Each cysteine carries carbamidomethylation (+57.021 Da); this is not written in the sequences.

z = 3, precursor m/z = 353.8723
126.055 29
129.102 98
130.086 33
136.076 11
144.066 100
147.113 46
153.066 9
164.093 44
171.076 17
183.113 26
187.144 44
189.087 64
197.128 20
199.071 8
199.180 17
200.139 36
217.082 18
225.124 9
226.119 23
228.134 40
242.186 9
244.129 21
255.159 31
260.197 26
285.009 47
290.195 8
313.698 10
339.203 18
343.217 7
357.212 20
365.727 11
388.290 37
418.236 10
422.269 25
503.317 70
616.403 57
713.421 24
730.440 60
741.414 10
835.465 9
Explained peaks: y1-H2O = 129.102 | y4 = 503.317 | a2 = 189.087 | y6 = 730.440 | y5 = 616.403 | y1 = 147.113 | internal LN = 228.134 | y3 = 388.290 | internal LN-CO = 200.139 | y1-NH3 = 130.086 | y2 = 260.197 | y7++ = 422.269 | y6-NH3 = 713.421 | internal DK = 244.129 | y6-NH3++ = 357.212 | b2 = 217.082 | y6++ = 365.727 | y2-H2O = 242.186 | b2-H2O = 199.071
Candidate sequences:
1. N[Deamidated]TLNIDKLK: 99%
PTMs: deamidation on N1
Monoisotopic mass: 1058.5972 Da
Share of listed intensity explained: 59%
Bond coverage: 7 of 8

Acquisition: Sample species: Homo sapiens. Protein cleavage by trypsin. Fragmentation method: HCD.